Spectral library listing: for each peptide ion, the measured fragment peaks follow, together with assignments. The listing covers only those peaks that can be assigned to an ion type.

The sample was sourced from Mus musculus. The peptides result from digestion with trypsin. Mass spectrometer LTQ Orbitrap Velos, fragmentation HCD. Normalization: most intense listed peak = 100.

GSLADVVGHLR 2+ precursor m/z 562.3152
86.0968 = 100 = immonium L/I | 110.0716 = 38 = immonium H
112.0874 = 5 = immonium R-NH3 | 157.1351 = 5 = internal LA-CO
173.1281 = 9 = internal SL-CO | 175.1186 = 31 = y1
185.1267 = 6 = internal LA | 201.1220 = 6 = internal SL
240.1363 = 21 = b3-H2O | 258.1443 = 6 = b3
425.2593 = 5 = y3 | 482.2784 = 21 = y4
543.2847 = 5 = b6 | 581.3533 = 20 = y5
680.4237 = 12 = y6 | 795.4416 = 18 = y7
866.4982 = 8 = y8
P(correct): 99%